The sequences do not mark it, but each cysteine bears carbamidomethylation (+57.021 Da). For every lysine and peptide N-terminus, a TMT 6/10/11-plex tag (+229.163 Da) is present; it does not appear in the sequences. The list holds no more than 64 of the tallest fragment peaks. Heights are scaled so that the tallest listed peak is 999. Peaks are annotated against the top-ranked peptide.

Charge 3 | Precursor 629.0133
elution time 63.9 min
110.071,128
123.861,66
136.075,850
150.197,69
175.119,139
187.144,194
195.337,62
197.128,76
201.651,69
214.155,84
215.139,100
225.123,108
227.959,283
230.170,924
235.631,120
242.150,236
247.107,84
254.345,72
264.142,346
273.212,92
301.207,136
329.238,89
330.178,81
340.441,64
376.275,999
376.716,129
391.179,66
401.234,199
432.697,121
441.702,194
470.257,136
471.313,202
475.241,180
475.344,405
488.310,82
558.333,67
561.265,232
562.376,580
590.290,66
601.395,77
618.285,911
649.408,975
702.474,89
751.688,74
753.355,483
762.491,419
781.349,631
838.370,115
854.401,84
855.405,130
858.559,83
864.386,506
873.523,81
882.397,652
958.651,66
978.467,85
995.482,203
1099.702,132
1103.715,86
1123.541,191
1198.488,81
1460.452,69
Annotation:
136.075 imm. Y
187.144 internal TL-CO
197.128 internal TL-H2O
214.155 internal LQ-CO
215.139 internal TL
230.170 tag ion
242.150 internal LQ
376.275 y1
401.234 b2
475.344 y2
561.265 b3
562.376 y3
590.290 a4
618.285 b4
649.408 y4
753.355 a5
762.491 y5
781.349 b5
854.401 a6
864.386 b6-H2O
873.523 y6-NH3
882.397 b6
995.482 b7
1123.541 b8
Assignment: GNCGYTLQLSSVK (0.99)
PTMs: only the fixed ones | Precursor error: -0.0 ppm | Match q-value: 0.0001 | Stretches of unproven order: G1-N2

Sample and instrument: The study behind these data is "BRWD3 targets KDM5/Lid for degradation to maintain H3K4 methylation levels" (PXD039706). This one is from Drosophila melanogaster. The sample: material: embryos; time: 18-24 h after egg laying; extract: anti-HA immunoprecipitation; mixed conditions: BRWD3-HA IP and Oregon-R control IP, 3 replicates each. Enzymatic digestion was performed using trypsin. Fragment spectra were generated by HCD and measured on Orbitrap Fusion.